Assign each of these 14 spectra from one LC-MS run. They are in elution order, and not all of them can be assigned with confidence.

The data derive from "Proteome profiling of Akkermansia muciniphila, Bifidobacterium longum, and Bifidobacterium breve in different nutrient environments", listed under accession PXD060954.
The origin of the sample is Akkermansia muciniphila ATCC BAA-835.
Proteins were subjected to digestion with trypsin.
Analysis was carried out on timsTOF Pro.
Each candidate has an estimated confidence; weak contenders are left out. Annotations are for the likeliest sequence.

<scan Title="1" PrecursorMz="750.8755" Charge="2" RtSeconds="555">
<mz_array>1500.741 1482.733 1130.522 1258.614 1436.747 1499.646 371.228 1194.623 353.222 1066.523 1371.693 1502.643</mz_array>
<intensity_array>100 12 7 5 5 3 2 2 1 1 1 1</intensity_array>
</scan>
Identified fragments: 1130.522 (y11), 1258.614 (y12), 1371.693 (y13), 371.228 (b3), 1066.523 (y11-CH4SO), 1194.623 (y12-CH4SO), 353.222 (b3-H2O), 1500.741 (p)
Putative peptide: ELKPGTEAGM(ox)QAPR - toss-up; alternatively ELKP(ox)GTEAGMQAPR - long shot
These differ only in where the modification sits.

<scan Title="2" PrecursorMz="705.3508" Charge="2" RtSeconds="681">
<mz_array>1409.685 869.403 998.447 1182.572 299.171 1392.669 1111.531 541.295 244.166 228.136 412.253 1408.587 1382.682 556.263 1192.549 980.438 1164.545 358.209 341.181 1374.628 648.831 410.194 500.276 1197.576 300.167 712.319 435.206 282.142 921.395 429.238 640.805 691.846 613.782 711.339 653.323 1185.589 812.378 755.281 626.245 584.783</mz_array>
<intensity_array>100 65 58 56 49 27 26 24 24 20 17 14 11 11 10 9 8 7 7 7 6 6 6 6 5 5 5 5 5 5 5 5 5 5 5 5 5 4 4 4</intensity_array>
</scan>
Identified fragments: 244.166 (y2), 358.209 (y3), 429.238 (y4), 500.276 (y5), 711.339 (y7), 812.378 (y8), 869.403 (y9), 435.206 (y9^2), 998.447 (y10), 1111.531 (y11), 556.263 (y11^2), 1182.572 (y12), 228.136 (b2), 299.171 (b3), 412.253 (b4), 541.295 (b5), 341.181 (y3-NH3), 980.438 (y10-H2O), 1164.545 (y12-H2O), 282.142 (b3-NH3), 1409.685 (p)
Putative peptide: NIAIEGTND(-h2o)AANPK - likely; alternatively NIAIEGT(-h2o)NDAANPK - long shot
These differ only in where the modification sits.

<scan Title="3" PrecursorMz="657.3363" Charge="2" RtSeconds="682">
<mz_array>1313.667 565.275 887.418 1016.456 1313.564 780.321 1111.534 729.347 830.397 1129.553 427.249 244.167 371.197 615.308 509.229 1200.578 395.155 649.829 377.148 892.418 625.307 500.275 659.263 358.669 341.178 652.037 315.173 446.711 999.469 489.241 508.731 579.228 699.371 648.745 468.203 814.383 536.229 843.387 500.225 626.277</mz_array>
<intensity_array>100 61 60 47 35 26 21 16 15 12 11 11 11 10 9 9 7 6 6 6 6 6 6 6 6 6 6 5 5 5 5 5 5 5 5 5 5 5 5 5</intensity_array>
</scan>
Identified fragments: 244.167 (y2), 500.275 (y5), 615.308 (y6), 729.347 (y7), 830.397 (y8), 887.418 (y9), 1016.456 (y10), 508.731 (y10^2), 1129.553 (y11), 565.275 (y11^2), 1200.578 (y12), 427.249 (b4), 699.371 (b7), 814.383 (b8), 341.178 (y3-NH3), 500.225 (y10-NH3^2), 1111.534 (y11-H2O), 1313.667 (p)
Putative peptide: IAIEGTNDAANPK - near certain
Molecular formula: C55H92N16O21
Calculated monoisotopic mass: 1312.6623 Da
Share of listed intensity explained: 69%
Termini: one end was not made by the enzyme

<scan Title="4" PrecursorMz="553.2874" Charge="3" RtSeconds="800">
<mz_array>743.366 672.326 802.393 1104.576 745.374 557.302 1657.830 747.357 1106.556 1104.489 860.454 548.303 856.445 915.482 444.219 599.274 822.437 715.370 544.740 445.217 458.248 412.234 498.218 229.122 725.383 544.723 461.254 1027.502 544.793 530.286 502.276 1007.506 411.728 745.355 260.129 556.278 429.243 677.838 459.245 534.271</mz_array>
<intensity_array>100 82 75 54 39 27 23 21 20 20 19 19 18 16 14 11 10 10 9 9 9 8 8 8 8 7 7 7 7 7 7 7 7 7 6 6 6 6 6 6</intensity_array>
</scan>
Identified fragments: 548.303 (y6), 745.374 (y8), 802.393 (y9), 915.482 (y10), 458.248 (y10^2), 444.219 (b4), 557.302 (b5), 672.326 (b6), 743.366 (b7), 856.445 (b8), 1027.502 (b10), 429.243 (y5-H2O), 530.286 (y6-H2O), 747.357 (b16-H2O^2), 715.370 (a7), 1657.830 (p)
Putative peptide: RTDALDALGNT(-h2o)TAATGK - toss-up; alternatively RTDALDALGNTTAAT(-h2o)GK - long shot; alternatively RTDALDALGNTT(-h2o)AATGK - long shot
These differ only in where the modification sits.

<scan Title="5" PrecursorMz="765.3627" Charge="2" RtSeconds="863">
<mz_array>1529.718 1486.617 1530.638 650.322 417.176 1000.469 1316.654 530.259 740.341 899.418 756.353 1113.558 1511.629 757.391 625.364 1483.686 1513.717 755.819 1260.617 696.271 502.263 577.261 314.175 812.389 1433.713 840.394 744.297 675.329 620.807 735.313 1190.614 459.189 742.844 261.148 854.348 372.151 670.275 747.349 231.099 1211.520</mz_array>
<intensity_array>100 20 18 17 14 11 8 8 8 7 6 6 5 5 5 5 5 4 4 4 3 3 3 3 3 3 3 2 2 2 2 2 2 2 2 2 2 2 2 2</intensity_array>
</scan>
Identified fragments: 812.389 (y7), 899.418 (y8), 1000.469 (y9), 1113.558 (y10), 650.322 (y11^2), 231.099 (b2), 417.176 (b3), 530.259 (b4), 502.263 (a4), 756.353 (p-H2O^2), 1529.718 (p)
Putative peptide: TEWITSADDHNIK - very likely
Molecular formula: C66H100N18O24
Calculated monoisotopic mass: 1528.7158 Da
Share of listed intensity explained: 57%
Termini: one end was not made by the enzyme

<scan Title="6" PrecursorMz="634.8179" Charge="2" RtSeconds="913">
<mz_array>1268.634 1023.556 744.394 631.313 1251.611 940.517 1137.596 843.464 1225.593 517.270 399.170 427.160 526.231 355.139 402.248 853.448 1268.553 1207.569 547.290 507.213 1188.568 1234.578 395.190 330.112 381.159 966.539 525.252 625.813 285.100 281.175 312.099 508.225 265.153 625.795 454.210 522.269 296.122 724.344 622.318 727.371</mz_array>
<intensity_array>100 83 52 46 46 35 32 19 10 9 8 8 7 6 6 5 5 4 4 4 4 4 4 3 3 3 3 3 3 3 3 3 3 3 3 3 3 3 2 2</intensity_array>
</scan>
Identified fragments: 402.248 (y3), 517.270 (y4), 631.313 (y5), 744.394 (y6), 843.464 (y7), 940.517 (y8), 1023.556 (y9), 1137.596 (y10), 525.252 (b5), 727.371 (y6-NH3), 312.099 (b3-NH3), 508.225 (b5-NH3), 625.813 (p-H2O^2), 1268.634 (p)
Putative peptide: MNT(-h2o)PVLNDNLR - very likely
Molecular formula: C53H89N17O17S
Calculated monoisotopic mass: 1267.6343 Da
Share of listed intensity explained: 72%

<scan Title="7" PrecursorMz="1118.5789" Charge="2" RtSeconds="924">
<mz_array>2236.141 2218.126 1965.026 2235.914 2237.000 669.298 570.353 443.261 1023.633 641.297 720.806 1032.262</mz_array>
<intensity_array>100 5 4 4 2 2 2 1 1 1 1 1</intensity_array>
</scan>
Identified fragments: 570.353 (y5), 1965.026 (y17), 669.298 (b6), 720.806 (b13^2), 2236.141 (p)
Putative peptide: EAAPHYTDTIDPELIKPTPK - toss-up

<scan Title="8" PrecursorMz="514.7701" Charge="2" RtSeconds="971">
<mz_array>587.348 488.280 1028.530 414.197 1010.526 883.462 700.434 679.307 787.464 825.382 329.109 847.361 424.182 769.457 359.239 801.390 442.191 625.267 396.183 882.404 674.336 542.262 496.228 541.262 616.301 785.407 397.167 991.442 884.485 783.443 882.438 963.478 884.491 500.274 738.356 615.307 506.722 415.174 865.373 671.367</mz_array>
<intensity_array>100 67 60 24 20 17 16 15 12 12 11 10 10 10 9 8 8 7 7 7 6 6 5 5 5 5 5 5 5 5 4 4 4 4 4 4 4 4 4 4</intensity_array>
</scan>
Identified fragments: 359.239 (y3), 488.280 (y4), 587.348 (y5), 700.434 (y6), 787.464 (y7), 884.485 (y8), 329.109 (b4), 442.191 (b5), 541.262 (b6), 769.457 (y7-H2O), 424.182 (b5-H2O), 414.197 (a5), 1028.530 (p)
Putative peptide: GSD(-h2o)SLVEALR - toss-up; alternatively GS(-h2o)DSLVEALR - long shot; alternatively GSDS(-h2o)LVEALR - long shot
These differ only in where the modification sits.

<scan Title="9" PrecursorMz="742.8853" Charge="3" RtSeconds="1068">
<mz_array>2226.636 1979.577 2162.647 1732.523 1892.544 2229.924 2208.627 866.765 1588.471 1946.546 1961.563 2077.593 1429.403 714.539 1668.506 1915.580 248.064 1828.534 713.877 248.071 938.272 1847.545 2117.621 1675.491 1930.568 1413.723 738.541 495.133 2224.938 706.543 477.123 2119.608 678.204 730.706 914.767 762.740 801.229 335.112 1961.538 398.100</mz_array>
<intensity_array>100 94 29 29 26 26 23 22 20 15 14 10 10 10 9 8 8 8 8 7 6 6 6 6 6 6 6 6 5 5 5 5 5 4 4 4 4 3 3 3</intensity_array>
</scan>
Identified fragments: 1588.471 (y17), 1675.491 (y18), 1732.523 (y19), 1892.544 (y20), 1979.577 (y21), 713.877 (y22^3), 248.071 (b2), 495.133 (b4), 1946.546 (b21), 2077.593 (b22), 1915.580 (y21-CH4SO), 1961.563 (y21-H2O), 477.123 (b4-H2O), 678.204 (b7-H2O), 2226.636 (p)
Putative peptide: SC(cam)SC(cam)GSGASDM(ox)GGMGGMGGMGMM and a calcium ion in place of two protons (+37.947 Da), position not fixed by the fragments - long shot; alternatively SC(cam)SC(cam)GSGASDMGGM(ox)GGMGGMGMM plus a calcium ion in place of two protons (+37.947 Da), site not determined - long shot; alternatively SC(cam)SC(cam)GSGASDMGGMGGM(ox)GGMGMM and a calcium ion in place of two protons (+37.947 Da), position not fixed by the fragments - long shot; alternatively SC(cam)SC(cam)GSGASDMGGMGGMGGM(ox)GMM with a calcium ion in place of two protons (+37.947 Da); the site is not settled - long shot
These differ only in where the modification sits.

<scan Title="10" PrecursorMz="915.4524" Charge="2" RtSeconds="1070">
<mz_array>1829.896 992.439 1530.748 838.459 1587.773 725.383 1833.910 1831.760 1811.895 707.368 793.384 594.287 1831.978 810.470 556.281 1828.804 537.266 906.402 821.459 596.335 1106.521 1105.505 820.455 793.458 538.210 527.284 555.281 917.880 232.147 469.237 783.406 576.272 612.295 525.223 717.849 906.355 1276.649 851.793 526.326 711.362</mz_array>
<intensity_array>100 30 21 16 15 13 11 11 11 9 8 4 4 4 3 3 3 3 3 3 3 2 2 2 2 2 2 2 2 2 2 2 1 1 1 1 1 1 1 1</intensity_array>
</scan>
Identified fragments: 992.439 (y9), 1530.748 (y15), 1587.773 (y16), 555.281 (b6), 612.295 (b7), 725.383 (b8), 838.459 (b9), 537.266 (b6-H2O), 594.287 (b7-H2O), 707.368 (b8-H2O), 820.455 (b9-H2O), 527.284 (a6), 810.470 (a9), 1829.896 (p)
Putative peptide: ELGPGTGLLPGDQAYEGR - very likely
Molecular formula: C79H124N22O28
Calculated monoisotopic mass: 1828.8955 Da
Share of listed intensity explained: 72%

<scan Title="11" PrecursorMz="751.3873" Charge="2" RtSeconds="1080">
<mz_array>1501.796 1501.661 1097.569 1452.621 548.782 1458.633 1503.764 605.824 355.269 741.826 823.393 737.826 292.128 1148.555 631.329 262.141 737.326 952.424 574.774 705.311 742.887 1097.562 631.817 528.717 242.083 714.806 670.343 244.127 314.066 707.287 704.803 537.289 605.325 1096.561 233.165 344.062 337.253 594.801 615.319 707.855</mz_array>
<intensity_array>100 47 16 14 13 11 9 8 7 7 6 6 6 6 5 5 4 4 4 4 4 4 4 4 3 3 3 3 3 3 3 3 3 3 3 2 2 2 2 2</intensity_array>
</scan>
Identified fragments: 262.141 (y2), 670.343 (y6), 1096.561 (y10), 548.782 (y10^2), 605.325 (y11^2), 292.128 (b3), 244.127 (y2-H2O), 605.824 (y11^2 iso1), 1097.562 (y10 iso1), 1097.569 (y10 iso1)
Putative peptide: SGFLPSELHGLTDK as its M+1 isotope - toss-up

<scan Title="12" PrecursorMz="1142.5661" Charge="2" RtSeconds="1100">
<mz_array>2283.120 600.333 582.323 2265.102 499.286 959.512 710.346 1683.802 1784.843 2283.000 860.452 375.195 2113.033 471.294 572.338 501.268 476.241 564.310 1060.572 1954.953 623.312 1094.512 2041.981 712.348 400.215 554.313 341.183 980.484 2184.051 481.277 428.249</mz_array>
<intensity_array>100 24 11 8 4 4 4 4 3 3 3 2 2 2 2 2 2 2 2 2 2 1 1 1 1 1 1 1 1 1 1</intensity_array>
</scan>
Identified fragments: 375.195 (y3), 476.241 (y4), 623.312 (y5), 710.346 (y6), 980.484 (y9), 1094.512 (y10), 712.348 (y13^2), 1683.802 (y15), 1784.843 (y16), 1954.953 (y18), 2041.981 (y19), 2113.033 (y20), 2184.051 (y21), 499.286 (b6), 600.333 (b7), 860.452 (b9), 959.512 (b10), 1060.572 (b11), 481.277 (b6-H2O), 582.323 (b7-H2O), 471.294 (a6), 572.338 (a7), 2283.120 (p)
Putative peptide: VAASGLTPYVTENGNVSFTEAR as its M+1 isotope - near certain
Molecular formula: C99H155N27O35
Calculated monoisotopic mass: 2282.1179 Da
Share of listed intensity explained: 90%

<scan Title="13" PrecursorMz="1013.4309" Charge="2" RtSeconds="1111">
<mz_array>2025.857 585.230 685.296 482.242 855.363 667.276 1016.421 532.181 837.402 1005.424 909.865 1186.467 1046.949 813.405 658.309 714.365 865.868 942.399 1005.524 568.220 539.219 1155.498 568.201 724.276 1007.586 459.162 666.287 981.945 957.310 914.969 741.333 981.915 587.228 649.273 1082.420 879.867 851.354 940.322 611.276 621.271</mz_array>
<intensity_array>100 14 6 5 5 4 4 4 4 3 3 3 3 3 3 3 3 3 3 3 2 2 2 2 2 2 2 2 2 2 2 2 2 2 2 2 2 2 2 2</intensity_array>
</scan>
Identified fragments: 482.242 (y4), 855.363 (y7), 942.399 (y8), 1186.467 (y10), 585.230 (b5), 851.354 (y15-NH3^2), 879.867 (y16-NH3^2), 568.201 (b5-NH3), 666.287 (b6-H2O), 667.276 (b6-NH3), 2025.857 (p)
Putative peptide: SYGNYVGVDESPEM(ox)MFGK - very likely
Molecular formula: C88H128N20O31S2
Calculated monoisotopic mass: 2024.8496 Da
Share of listed intensity explained: 65%

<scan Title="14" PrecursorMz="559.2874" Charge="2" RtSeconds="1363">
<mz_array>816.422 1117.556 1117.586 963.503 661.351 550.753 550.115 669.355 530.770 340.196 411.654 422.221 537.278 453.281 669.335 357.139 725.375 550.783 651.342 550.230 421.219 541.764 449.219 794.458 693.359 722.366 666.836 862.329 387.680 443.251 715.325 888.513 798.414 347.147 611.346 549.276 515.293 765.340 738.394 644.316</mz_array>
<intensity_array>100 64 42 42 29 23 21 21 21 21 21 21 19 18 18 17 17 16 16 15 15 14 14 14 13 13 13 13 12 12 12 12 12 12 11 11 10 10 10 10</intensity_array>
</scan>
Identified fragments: 340.196 (y3), 453.281 (y4), 669.355 (y6), 816.422 (y7), 530.770 (y9^2), 449.219 (b4), 651.342 (y6-H2O), 798.414 (y7-H2O), 421.219 (a4), 443.251 (int(DTLL))
Putative peptide: GPFFDTLLAH - near certain
Molecular formula: C54H76N12O14
Calculated monoisotopic mass: 1116.5604 Da
Share of listed intensity explained: 31%
Termini: one end was not made by the enzyme